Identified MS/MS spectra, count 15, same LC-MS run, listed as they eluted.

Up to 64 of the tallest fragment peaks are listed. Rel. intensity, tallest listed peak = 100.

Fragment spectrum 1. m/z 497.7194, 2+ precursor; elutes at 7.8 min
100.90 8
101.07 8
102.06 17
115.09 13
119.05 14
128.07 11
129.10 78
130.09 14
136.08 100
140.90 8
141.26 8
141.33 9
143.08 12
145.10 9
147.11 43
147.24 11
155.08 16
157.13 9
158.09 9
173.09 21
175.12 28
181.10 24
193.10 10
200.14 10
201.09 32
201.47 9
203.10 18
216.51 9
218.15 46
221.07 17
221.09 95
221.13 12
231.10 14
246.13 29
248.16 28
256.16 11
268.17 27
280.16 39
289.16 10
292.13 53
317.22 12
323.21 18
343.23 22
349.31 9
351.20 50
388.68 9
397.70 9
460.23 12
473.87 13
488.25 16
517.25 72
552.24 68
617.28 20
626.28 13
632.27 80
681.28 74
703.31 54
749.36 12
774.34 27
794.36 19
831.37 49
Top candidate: YGAADGGNGGR, 99%
Chemical formula: C39H59N15O16
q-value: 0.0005
Measured neutral mass: 993.424 Da
Peaks accounted for: 136.08 (Y immonium); 158.09 (y1-17); 175.12 (y1); 193.10 (a2); 221.09 (b2); 289.16 (y3); 292.13 (b3); 460.23 (y5); 517.25 (y6); 632.27 (y7); 703.31 (y8); 774.34 (y9); 831.37 (y10)

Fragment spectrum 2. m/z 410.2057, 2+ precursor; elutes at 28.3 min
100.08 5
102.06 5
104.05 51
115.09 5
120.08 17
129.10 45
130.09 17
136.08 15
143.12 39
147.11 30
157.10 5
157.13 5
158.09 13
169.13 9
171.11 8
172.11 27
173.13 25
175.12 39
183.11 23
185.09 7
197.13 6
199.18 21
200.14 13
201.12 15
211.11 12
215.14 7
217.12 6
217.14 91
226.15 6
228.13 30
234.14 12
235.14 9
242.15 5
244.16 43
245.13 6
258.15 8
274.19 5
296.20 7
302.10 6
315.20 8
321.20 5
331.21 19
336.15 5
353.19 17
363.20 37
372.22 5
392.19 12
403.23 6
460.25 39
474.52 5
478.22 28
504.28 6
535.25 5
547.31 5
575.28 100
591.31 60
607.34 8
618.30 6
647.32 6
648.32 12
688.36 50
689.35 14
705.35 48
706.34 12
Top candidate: MLDEGVR, 99%
Chemical formula: C33H58N10O12S
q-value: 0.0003
Source protein: protein-serine/threonine phosphatase (Mp_6g19810, A0AAF6BTY1)
Organism: Marchantia polymorpha
Measured neutral mass: 818.397 Da
Peaks accounted for: 102.06 (E immonium); 104.05 (M immonium); 158.09 (y1-17); 175.12 (y1); 217.14 (a2); 245.13 (b2); 274.19 (y2); 302.10 (internal-DEG); 331.21 (y3); 460.25 (y4); 575.28 (y5); 688.36 (y6)

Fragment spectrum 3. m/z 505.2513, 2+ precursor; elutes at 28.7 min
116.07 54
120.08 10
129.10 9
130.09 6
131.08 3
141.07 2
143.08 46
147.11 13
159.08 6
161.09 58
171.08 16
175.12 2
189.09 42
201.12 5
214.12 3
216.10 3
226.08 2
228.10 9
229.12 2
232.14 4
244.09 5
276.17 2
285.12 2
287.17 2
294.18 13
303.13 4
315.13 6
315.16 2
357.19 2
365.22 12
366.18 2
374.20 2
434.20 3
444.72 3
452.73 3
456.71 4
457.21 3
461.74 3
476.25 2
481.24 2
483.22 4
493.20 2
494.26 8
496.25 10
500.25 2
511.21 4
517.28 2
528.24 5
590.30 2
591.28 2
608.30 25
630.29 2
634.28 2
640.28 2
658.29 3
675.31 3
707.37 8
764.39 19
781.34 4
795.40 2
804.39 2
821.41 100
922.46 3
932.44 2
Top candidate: STGGVNEAFK, 99%
Chemical formula: C43H68N12O16
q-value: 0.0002
Source protein: Uncharacterized protein (Mp_3g24880, A0AAF6B4H5)
Organism: Marchantia polymorpha
Measured neutral mass: 1008.488 Da
Peaks accounted for: 120.08 (F immonium); 129.10 (y1-18); 130.09 (y1-17); 131.08 (internal-TG-28); 141.07 (internal-TG-18); 147.11 (y1); 159.08 (internal-TG); 161.09 (a2); 171.08 (b2-18); 189.09 (b2); 214.12 (internal-VN); 216.10 (internal-TGG); 226.08 (internal-NE-18); 228.10 (b3-18); 244.09 (internal-NE); 276.17 (y2-18); 285.12 (b4-18); 294.18 (y2); 303.13 (b4); 315.13 (internal-NEA); 315.16 (internal-TGGV); 365.22 (y3); 452.73 (y9-18^2+); 461.74 (y9^2+); 476.25 (y4-18); 494.26 (y4); 496.25 (precursor-18^2+); 590.30 (y5-18); 591.28 (y5-17); 608.30 (y5); 707.37 (y6); 764.39 (y7); 804.39 (y8-17); 821.41 (y8); 922.46 (y9)

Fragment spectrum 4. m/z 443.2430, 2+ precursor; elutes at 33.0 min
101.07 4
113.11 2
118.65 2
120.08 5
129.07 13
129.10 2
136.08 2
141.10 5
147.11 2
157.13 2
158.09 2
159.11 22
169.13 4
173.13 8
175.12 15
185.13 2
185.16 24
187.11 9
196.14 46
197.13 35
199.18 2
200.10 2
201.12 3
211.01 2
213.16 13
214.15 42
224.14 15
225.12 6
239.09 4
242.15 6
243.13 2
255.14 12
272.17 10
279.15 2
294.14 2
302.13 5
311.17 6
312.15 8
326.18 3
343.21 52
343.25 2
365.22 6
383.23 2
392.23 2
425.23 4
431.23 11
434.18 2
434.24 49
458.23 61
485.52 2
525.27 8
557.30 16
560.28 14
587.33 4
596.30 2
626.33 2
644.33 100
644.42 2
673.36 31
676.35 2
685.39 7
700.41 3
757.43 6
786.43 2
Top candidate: QISVDAPR, 99%
Chemical formula: C37H64N12O13
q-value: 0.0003
Measured neutral mass: 884.471 Da
Peaks accounted for: 101.07 (a1); 158.09 (y1-17); 159.11 (internal-SV-28); 173.13 (internal-IS-28); 175.12 (y1); 187.11 (internal-SV); 201.12 (internal-IS); 214.15 (a2); 224.14 (b2-18); 225.12 (b2-17); 242.15 (b2); 255.14 (y2-17); 272.17 (y2); 279.15 (y5^2+); 302.13 (internal-SVD); 311.17 (b3-18); 312.15 (b3-17); 326.18 (y3-17); 343.21 (y3); 434.24 (precursor-18^2+); 458.23 (y4); 525.27 (b5-18); 557.30 (y5); 596.30 (b6-18); 626.33 (y6-18); 644.33 (y6)

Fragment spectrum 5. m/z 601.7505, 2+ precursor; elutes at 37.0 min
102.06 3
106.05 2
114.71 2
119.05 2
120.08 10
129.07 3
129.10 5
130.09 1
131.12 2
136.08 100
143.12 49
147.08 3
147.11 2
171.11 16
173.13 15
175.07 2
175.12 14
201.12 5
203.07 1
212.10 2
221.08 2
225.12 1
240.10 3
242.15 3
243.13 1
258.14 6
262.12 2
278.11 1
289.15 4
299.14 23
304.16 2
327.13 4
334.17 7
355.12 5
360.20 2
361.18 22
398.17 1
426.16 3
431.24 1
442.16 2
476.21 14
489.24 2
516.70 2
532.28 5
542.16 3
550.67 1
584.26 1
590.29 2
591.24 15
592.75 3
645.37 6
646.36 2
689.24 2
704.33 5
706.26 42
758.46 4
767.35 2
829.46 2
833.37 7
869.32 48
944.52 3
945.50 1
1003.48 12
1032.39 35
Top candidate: GIYYDDDGER, 99%
Chemical formula: C51H71N13O21
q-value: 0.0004
Source protein: DNA/RNA-binding domain-containing protein (AXG93_1335s1060, A0A176W884)
Organism: Marchantia polymorpha
Measured neutral mass: 1201.486 Da
Peaks accounted for: 102.06 (E immonium); 136.08 (Y immonium); 143.12 (a2); 171.11 (b2); 175.12 (y1); 299.14 (internal-YY-28); 304.16 (y2); 327.13 (internal-YY); 334.17 (b3); 361.18 (y3); 426.16 (y7-18^2+); 442.16 (internal-YYD); 476.21 (y4); 516.70 (y8^2+); 591.24 (y5); 592.75 (precursor-18^2+); 689.24 (y6-17); 706.26 (y6); 869.32 (y7); 1032.39 (y8)

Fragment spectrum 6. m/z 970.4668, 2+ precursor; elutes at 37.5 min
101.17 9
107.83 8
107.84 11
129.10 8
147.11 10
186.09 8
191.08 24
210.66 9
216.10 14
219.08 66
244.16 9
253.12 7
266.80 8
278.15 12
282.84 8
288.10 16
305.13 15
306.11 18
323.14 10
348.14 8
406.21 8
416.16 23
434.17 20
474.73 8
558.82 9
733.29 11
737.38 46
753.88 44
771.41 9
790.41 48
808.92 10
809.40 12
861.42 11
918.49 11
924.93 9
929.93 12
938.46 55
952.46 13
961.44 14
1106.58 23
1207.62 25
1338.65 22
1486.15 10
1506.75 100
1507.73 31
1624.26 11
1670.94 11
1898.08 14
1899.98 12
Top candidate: M[Oxidation]ASQPAMTSTKPSTVQMK, 99%
Chemical formula: C79H138N22O28S3
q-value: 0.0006
Measured neutral mass: 1938.919 Da
Peaks accounted for: 129.10 (y1-18); 147.11 (y1); 191.08 (a2); 216.10 (internal-SQ); 219.08 (b2); 278.15 (y2); 288.10 (b3-18); 306.11 (b3); 406.21 (y3); 416.16 (b4-18); 434.17 (b4); 733.29 (b7); 753.88 (y14^2+); 790.41 (y7); 809.40 (y15-17^2+); 861.42 (y16^2+); 918.49 (y8); 938.46 (precursor-64^2+); 1106.58 (y10); 1207.62 (y11); 1338.65 (y12); 1506.75 (y14)

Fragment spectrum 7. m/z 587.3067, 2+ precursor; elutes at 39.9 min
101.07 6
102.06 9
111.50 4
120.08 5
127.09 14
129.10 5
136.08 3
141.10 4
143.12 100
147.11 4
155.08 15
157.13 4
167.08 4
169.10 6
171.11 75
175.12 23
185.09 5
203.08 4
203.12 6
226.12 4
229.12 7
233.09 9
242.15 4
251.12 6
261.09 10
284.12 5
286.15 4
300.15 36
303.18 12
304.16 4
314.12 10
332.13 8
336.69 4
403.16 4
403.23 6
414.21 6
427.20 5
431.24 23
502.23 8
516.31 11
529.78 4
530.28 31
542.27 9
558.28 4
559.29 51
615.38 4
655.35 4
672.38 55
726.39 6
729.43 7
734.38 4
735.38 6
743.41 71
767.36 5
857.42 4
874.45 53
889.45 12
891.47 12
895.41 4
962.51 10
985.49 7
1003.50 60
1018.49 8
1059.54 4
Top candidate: AVEMALQQQR, 99%
Chemical formula: C48H84N16O16S
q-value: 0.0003
Source protein: GED domain-containing protein (AXG93_2415s1640, A0A176VWB4)
Organism: Marchantia polymorpha
Measured neutral mass: 1172.599 Da
Peaks accounted for: 101.07 (Q immonium); 102.06 (E immonium); 143.12 (a2); 171.11 (b2); 175.12 (y1); 203.08 (internal-MA); 229.12 (internal-VE); 233.09 (internal-EM-28); 242.15 (internal-LQ); 261.09 (internal-EM); 286.15 (y2-17); 300.15 (b3); 303.18 (y2); 314.12 (internal-EMA-18); 332.13 (internal-EMA); 336.69 (y5^2+); 414.21 (y3-17); 431.24 (y3); 502.23 (b5); 542.27 (y4-17); 559.29 (y4); 655.35 (y5-17); 672.38 (y5); 726.39 (y6-17); 743.41 (y6); 857.42 (y7-17); 874.45 (y7); 985.49 (y8-18); 1003.50 (y8)
Probably co-isolated: GPEC[Carbamidomethyl]NVIVER/2 at m/z 586.79, with 155.08 (b2); 284.12 (b3); 304.16 (y2); 403.23 (y3); 516.31 (y4); 615.38 (y5); 729.43 (y6); 889.45 (y7); 1018.49 (y8)

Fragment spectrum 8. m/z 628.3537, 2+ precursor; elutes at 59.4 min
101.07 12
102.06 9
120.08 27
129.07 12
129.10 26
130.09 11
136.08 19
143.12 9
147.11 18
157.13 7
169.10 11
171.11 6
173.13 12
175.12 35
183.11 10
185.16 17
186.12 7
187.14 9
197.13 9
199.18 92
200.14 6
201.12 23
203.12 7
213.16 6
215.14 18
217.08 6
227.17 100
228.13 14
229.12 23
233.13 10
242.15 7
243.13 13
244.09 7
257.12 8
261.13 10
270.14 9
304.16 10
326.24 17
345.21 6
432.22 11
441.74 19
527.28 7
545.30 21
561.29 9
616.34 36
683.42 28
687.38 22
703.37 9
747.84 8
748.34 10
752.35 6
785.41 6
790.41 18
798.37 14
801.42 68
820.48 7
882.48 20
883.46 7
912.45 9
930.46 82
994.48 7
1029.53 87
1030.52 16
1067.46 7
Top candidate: LLVENAALQER, 99%
Chemical formula: C54H94N16O18
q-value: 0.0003
Source protein: Uncharacterized protein (AXG93_2752s1900, A0A176VTR3)
Organism: Marchantia polymorpha
Measured neutral mass: 1254.693 Da
Peaks accounted for: 101.07 (Q immonium); 102.06 (E immonium); 175.12 (y1); 185.16 (internal-LV-28); 199.18 (a2); 201.12 (internal-VE-28); 213.16 (internal-LV); 227.17 (b2); 229.12 (internal-VE); 242.15 (internal-LQ); 244.09 (internal-EN); 257.12 (internal-NAA); 304.16 (y2); 326.24 (b3); 432.22 (y3); 545.30 (y4); 616.34 (y5); 687.38 (y6); 801.42 (y7); 912.45 (y8-18); 930.46 (y8); 1029.53 (y9)

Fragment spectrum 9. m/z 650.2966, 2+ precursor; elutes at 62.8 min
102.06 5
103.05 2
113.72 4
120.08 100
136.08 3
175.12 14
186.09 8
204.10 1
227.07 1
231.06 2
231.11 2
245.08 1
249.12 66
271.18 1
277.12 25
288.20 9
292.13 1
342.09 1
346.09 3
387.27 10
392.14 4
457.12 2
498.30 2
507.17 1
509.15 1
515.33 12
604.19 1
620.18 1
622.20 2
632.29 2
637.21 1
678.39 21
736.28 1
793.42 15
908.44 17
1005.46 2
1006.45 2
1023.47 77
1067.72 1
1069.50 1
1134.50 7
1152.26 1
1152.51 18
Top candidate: FEDDDYQVLR, 99%
Chemical formula: C57H82N14O21
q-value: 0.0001
Source protein: V-type proton ATPase subunit H (AXG93_4201s1610, A0A176WBA2)
Organism: Marchantia polymorpha
Measured neutral mass: 1298.579 Da
Peaks accounted for: 102.06 (E immonium); 120.08 (F immonium); 136.08 (Y immonium); 175.12 (y1); 227.07 (internal-ED-18); 231.06 (internal-DD); 245.08 (internal-ED); 249.12 (a2); 271.18 (y2-17); 277.12 (b2); 288.20 (y2); 292.13 (internal-YQ); 346.09 (internal-DDD); 387.27 (y3); 392.14 (b3); 498.30 (y4-17); 507.17 (b4); 509.15 (internal-DDDY); 515.33 (y4); 604.19 (b5-18); 622.20 (b5); 678.39 (y5); 793.42 (y6); 908.44 (y7); 1005.46 (y8-18); 1006.45 (y8-17); 1023.47 (y8); 1134.50 (y9-18); 1152.51 (y9)

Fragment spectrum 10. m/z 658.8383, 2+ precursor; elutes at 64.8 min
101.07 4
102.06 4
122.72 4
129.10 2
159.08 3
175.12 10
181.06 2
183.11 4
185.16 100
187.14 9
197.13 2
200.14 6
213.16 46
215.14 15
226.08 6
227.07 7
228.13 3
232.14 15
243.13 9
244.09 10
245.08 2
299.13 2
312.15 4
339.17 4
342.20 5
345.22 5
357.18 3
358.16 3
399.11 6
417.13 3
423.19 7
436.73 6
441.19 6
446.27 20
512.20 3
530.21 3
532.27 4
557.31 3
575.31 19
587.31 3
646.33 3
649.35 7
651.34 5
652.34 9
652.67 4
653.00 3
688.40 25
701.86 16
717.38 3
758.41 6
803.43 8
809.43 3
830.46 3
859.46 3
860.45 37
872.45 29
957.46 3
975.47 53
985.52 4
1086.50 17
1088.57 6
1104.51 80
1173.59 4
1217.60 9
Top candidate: VLEDGDLETIGR, 99%
Chemical formula: C55H93N15O22
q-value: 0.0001
Measured neutral mass: 1315.662 Da
Peaks accounted for: 102.06 (E immonium); 175.12 (y1); 185.16 (a2); 187.14 (internal-TI-28); 197.13 (internal-TI-18); 213.16 (b2); 215.14 (internal-TI); 227.07 (internal-ED-18); 232.14 (y2); 243.13 (internal-LE); 245.08 (internal-ED); 342.20 (b3); 345.22 (y3); 358.16 (internal-LED); 417.13 (internal-EDGD); 446.27 (y4); 557.31 (y5-18); 575.31 (y5); 688.40 (y6); 803.43 (y7); 860.45 (y8); 957.46 (y9-18); 975.47 (y9); 1086.50 (y10-18); 1104.51 (y10); 1217.60 (y11)
Probably co-isolated: QDITITGASTLPKDEVER/3 at m/z 658.35, with 244.09 (b2); 357.18 (b3); 532.27 (y4); 872.45 (y7); 985.52 (y8)

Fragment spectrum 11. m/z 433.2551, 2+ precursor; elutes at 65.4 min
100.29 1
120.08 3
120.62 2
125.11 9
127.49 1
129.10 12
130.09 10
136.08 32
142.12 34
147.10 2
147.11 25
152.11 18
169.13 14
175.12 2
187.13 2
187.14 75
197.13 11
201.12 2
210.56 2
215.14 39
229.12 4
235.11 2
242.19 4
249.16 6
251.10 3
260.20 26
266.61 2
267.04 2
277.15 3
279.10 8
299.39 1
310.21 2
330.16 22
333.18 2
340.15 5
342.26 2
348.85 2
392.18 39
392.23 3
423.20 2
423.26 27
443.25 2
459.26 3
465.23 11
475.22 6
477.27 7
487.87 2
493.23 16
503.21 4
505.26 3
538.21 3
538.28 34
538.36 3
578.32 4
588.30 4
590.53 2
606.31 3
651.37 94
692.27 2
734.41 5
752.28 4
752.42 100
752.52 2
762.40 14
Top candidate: LTLDYIK, 99%
Chemical formula: C41H68N8O12
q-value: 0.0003
Measured neutral mass: 864.496 Da
Peaks accounted for: 129.10 (y1-18); 130.09 (y1-17); 136.08 (Y immonium); 147.11 (y1); 187.14 (a2); 197.13 (b2-18); 201.12 (internal-LD-28); 215.14 (b2); 229.12 (internal-LD); 242.19 (y2-18); 249.16 (internal-YI-28); 251.10 (internal-DY-28); 260.20 (y2); 277.15 (internal-YI); 279.10 (internal-DY); 310.21 (b3-18); 330.16 (internal-TLD); 392.18 (internal-LDY); 423.26 (y3); 443.25 (b4); 493.23 (internal-TLDY); 505.26 (internal-LDYI); 538.28 (y4); 578.32 (a5); 588.30 (b5-18); 606.31 (b5); 651.37 (y5); 734.41 (y6-18); 752.42 (y6)

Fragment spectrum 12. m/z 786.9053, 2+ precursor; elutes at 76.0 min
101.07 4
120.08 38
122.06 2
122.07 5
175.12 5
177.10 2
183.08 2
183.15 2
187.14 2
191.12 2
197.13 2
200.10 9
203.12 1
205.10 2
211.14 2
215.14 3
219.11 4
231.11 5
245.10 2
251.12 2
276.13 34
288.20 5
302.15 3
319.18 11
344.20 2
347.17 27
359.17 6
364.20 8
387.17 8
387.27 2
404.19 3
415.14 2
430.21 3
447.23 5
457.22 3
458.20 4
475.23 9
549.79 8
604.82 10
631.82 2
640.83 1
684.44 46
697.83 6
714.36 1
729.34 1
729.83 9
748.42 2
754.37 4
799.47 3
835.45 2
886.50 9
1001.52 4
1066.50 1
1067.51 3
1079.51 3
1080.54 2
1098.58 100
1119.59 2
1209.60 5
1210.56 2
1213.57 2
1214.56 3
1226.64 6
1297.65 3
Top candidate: AGFAQPDSDPSLVLR, 99%
Chemical formula: C69H109N19O23
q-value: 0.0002
Measured neutral mass: 1571.796 Da
Peaks accounted for: 101.07 (a2); 120.08 (F immonium); 175.12 (y1); 177.10 (internal-GF-28); 191.12 (internal-FA-28); 200.10 (internal-AQ); 205.10 (internal-GF); 219.11 (internal-FA); 276.13 (b3); 288.20 (y2); 319.18 (a4); 347.17 (b4); 387.27 (y3); 404.19 (internal-GFAQ); 415.14 (internal-PDSD); 447.23 (a5); 457.22 (b5-18); 458.20 (b5-17); 475.23 (b5); 549.79 (y10^2+); 604.82 (y11-18^2+); 640.83 (y12-17^2+); 684.44 (y6); 714.36 (y13-17^2+); 799.47 (y7); 886.50 (y8); 1001.52 (y9); 1098.58 (y10); 1209.60 (y11-17); 1226.64 (y11)

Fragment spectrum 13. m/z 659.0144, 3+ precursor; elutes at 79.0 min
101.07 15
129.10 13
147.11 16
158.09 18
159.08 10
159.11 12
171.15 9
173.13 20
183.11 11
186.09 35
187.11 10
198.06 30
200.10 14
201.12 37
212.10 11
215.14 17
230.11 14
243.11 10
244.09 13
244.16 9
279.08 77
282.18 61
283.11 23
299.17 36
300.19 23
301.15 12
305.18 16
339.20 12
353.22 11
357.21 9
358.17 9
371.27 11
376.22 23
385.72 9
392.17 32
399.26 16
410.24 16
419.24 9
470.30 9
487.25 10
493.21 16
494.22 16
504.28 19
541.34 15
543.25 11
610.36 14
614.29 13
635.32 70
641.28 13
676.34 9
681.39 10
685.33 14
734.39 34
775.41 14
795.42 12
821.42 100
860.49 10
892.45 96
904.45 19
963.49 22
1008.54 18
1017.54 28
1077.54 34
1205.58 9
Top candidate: LSVVAASAAQNAASVMQAGTK, 99%
Chemical formula: C82H143N25O29S
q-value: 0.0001
Source protein: Arf-GAP domain-containing protein (AXG93_411s1150, A0A176VFM5)
Organism: Marchantia polymorpha
Measured neutral mass: 1974.021 Da
Peaks accounted for: 101.07 (Q immonium); 129.10 (y1-18); 147.11 (y1); 158.09 (internal-NA-28); 159.08 (internal-AS); 159.11 (internal-SV-28); 173.13 (a2); 183.11 (b2-18); 186.09 (internal-NA); 187.11 (internal-SV); 200.10 (internal-AQ); 201.12 (b2); 212.10 (internal-AAS-18); 230.11 (internal-AAS); 243.11 (internal-QN); 282.18 (b3-18); 300.19 (b3); 301.15 (internal-AASA); 305.18 (y3); 357.21 (internal-SVVA); 358.17 (internal-SAAQ); 376.22 (y4); 399.26 (b4); 470.30 (b5); 487.25 (y5-17); 504.28 (y5); 541.34 (b6); 610.36 (b7-18); 635.32 (y6); 681.39 (b8-18); 734.39 (y7); 821.42 (y8); 892.45 (y9); 963.49 (y10); 1077.54 (y11); 1205.58 (y12)

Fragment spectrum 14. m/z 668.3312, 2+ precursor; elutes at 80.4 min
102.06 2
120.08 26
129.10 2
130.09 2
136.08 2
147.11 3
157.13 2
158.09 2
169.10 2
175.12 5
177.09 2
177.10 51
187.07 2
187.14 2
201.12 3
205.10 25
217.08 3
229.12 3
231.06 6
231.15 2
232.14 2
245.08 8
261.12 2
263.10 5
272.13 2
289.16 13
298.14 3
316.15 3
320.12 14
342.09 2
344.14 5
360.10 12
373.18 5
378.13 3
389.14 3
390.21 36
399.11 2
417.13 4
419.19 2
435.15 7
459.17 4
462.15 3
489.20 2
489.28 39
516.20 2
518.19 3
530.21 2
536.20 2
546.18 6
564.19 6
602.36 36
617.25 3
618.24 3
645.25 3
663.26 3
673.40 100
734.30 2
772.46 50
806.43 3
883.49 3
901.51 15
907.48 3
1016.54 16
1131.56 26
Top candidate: GFDDEVALVTGGR, 99%
Chemical formula: C57H90N16O21
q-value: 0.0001
Source protein: Reticulon-like protein (AXG93_2727s1290, A0A176VCV6)
Organism: Marchantia polymorpha
Measured neutral mass: 1334.648 Da
Peaks accounted for: 102.06 (E immonium); 120.08 (F immonium); 158.09 (y1-17); 175.12 (y1); 177.10 (a2); 201.12 (internal-VT); 205.10 (b2); 217.08 (internal-DE-28); 229.12 (internal-EV); 231.06 (internal-DD); 232.14 (y2); 245.08 (internal-DE); 263.10 (internal-FD); 272.13 (y3-17); 289.16 (y3); 320.12 (b3); 342.09 (internal-DDE-18); 344.14 (internal-DEV); 360.10 (internal-DDE); 373.18 (y4-17); 378.13 (internal-FDD); 390.21 (y4); 435.15 (b4); 459.17 (internal-DDEV); 489.28 (y5); 536.20 (a5); 546.18 (b5-18); 564.19 (b5); 602.36 (y6); 645.25 (b6-18); 663.26 (b6); 673.40 (y7); 734.30 (b7); 772.46 (y8); 883.49 (y9-18); 901.51 (y9); 1016.54 (y10); 1131.56 (y11)

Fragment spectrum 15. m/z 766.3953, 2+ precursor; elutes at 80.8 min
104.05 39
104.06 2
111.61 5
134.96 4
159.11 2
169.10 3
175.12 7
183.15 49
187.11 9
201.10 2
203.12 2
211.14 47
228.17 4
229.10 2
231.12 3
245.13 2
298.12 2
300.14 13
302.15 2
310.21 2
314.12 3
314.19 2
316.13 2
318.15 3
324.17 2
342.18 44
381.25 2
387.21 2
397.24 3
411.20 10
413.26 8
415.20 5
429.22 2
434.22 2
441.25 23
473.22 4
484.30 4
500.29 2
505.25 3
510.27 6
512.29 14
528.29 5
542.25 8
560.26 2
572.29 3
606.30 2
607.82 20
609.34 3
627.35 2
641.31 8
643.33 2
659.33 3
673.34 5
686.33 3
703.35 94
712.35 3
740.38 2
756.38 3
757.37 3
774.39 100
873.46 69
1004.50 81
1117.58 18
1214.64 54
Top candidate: VSMPIMVAPTAMQR, 99%
Chemical formula: C65H114N18O18S3
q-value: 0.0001
Measured neutral mass: 1530.776 Da
Peaks accounted for: 104.05 (M immonium); 159.11 (a2); 169.10 (b2-18); 175.12 (y1); 183.15 (internal-PI-28); 187.11 (b2); 201.10 (internal-MP-28); 211.14 (internal-PI); 229.10 (internal-MP); 231.12 (internal-MV); 245.13 (internal-IM); 298.12 (internal-SMP-18); 300.14 (b3-18); 302.15 (internal-MVA); 316.13 (internal-SMP); 318.15 (b3); 342.18 (internal-MPI); 387.21 (a4); 415.20 (b4); 429.22 (internal-SMPI); 434.22 (y3); 441.25 (internal-PIMV); 473.22 (internal-MPIM); 500.29 (a5); 505.25 (y4); 510.27 (b5-18); 512.29 (internal-PIMVA); 528.29 (b5); 606.30 (y5); 607.82 (y11^2+); 609.34 (internal-PIMVAP); 641.31 (b6-18); 659.33 (b6); 673.34 (y12^2+); 686.33 (y6-17); 703.35 (y6); 740.38 (b7-18); 756.38 (y7-18); 757.37 (y7-17); 774.39 (y7); 873.46 (y8); 1004.50 (y9); 1117.58 (y10); 1214.64 (y11)

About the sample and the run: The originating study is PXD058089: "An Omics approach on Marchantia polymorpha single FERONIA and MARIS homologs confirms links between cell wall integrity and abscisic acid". Sample origin: Marchantia polymorpha. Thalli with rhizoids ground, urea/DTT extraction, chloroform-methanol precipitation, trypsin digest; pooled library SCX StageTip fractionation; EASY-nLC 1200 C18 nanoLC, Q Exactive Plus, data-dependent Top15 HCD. Experimental condition: run type: fraction series; material: thallus with rhizoids; pooled conditions: Tak-1, Tak-2, Mpfer-1, Mpmri-1; extract: strong cation exchange fractionation; fraction: SCX fraction 5. The enzyme used for digestion was trypsin. Peptides were fragmented with HCD and the spectra were recorded on Q Exactive Plus.